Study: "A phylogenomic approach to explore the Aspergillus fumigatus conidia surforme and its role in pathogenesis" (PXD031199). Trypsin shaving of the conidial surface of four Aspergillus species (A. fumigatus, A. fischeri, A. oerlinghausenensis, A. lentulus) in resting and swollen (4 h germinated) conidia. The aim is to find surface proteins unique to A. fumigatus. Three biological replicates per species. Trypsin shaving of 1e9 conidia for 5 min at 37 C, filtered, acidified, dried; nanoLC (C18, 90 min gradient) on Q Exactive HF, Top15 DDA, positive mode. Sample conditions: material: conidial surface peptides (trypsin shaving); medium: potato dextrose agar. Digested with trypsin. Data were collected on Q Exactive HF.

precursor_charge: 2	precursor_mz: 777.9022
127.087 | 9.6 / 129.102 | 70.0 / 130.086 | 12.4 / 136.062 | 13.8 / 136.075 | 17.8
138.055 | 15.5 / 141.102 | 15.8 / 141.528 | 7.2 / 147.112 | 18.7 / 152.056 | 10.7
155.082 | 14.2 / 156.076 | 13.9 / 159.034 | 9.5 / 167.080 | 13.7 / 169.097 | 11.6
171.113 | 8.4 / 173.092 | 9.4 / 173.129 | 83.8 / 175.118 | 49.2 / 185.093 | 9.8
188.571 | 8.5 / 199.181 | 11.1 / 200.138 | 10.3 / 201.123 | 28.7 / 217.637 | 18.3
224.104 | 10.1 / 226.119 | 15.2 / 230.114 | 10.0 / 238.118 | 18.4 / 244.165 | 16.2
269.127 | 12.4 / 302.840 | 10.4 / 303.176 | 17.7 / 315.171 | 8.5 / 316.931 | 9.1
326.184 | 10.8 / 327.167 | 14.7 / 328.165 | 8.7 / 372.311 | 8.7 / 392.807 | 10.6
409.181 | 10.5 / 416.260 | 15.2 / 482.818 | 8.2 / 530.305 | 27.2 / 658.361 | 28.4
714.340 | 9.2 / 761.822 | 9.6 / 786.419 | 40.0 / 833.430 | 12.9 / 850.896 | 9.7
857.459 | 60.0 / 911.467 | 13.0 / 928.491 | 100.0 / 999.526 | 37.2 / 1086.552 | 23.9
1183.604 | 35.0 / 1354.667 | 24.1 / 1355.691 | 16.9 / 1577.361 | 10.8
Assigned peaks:
175.118: y1 +R
303.176: y2 +Q
416.260: y3 +L
530.305: y4 +N
658.361: y5 +Q
786.419: y6 +Q
857.459: y7 +A
928.491: y8 +A
999.526: y9 +A
1086.552: y10 +S
1183.604: y11 +P
1354.667: y14 +GGG
201.123: b2 +SI
911.467: y8-NH3
173.129: a2
127.087: int. GP-CO
155.082: int. GP
167.080: int. PS-H2O
171.113: int. IG
185.093: int. PS
230.114: int. SAA
327.167: int. PSAA
Putative peptide: SIGGGPSAAAQQNLQR - 99%
Mods: none
Elemental formula: C63H107N23O23
Precursor error: -0.8 ppm
Explained intensity: 57%
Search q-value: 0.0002
Observed mass: 1553.790 Da